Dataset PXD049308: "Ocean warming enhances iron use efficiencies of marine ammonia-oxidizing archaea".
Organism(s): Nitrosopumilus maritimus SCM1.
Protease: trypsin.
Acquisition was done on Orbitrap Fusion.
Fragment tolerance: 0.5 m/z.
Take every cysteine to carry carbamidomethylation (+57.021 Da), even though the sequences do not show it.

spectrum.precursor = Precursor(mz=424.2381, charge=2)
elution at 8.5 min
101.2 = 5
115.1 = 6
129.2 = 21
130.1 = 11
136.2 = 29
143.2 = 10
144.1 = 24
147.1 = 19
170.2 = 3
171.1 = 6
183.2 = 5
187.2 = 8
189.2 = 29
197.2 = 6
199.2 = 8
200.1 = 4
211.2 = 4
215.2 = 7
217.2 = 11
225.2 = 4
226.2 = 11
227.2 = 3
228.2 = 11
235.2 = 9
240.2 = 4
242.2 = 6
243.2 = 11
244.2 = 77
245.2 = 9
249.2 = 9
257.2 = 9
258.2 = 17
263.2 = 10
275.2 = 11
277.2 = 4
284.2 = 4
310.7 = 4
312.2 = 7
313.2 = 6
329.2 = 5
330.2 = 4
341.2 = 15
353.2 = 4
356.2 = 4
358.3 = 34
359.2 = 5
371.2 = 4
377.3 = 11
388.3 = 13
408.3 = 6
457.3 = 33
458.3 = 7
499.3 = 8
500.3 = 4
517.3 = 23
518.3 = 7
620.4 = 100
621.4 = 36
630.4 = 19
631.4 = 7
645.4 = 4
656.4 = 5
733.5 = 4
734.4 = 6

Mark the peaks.
147.1 is y1 | 244.2 is y2 | 358.3 is y3 | 457.3 is y4 | 620.4 is y5 | 310.7 is y5(2+) | 733.5 is y6 | 115.1 is b2 | 228.2 is b3 | 129.2 is y1-18 | 226.2 is y2-18 | 341.2 is y3-17 | 136.2 is Imm-Y | 359.2 is y3 iso1 | 458.3 is y4 iso1 | 621.4 is y5 iso1

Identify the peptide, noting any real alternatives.
* GGIYVNPK: high

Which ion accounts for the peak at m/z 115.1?
It is b2 at m/z 115.1: the first 2 residues (GG), charge 1+.

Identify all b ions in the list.
b2 and b3.

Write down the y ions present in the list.
y1, y2, y3, y4, y5 and y6.

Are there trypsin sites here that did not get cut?
Missed cleavages: none.